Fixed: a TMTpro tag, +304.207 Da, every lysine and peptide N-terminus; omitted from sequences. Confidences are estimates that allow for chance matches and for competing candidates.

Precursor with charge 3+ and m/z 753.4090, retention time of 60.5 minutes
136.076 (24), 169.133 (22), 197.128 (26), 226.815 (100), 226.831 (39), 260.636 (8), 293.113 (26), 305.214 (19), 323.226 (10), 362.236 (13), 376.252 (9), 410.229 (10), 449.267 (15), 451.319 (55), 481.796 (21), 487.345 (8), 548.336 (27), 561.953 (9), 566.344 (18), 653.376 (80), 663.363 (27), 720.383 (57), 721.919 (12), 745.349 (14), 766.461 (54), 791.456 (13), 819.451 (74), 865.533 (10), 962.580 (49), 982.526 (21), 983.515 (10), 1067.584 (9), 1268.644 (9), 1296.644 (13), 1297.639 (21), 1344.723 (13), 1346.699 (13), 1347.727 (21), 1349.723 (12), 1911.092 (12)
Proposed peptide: GSVN[Deamidated]GVYEGQPVISDK (99%)
Chemical formula: C87[13C]14H162N20[15N]4O33; Error: -1.6 ppm; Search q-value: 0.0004; Measured neutral mass: 2257.205 Da
Annotated peaks:
| m/z | ion |
|---|---|
| 653.38 | y3 |
| 819.45 | b6 |
| 720.38 | b5 |
| 451.32 | y1 |
| 766.46 | y4 |
| 962.58 | y6 |
| 548.34 | b3 |
| 663.36 | b4 |
| 197.13 | int. PV |
| 293.11 | int. YE |
| 136.08 | imm(Y) |
| 169.13 | int. PV-28 |
| 481.80 | y6^2 |
| 1297.64 | b10 13C |
| 305.21 | whole tag |
| 566.34 | y2 |
| 449.27 | b2 |
| 791.46 | a6 |
| 1296.64 | b10 |
| 362.24 | b1 |
| 865.53 | y5 |
| 1268.64 | a10 |

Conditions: Protein cleavage by trypsin. Measurements were performed with Orbitrap Fusion Lumos as the instrument.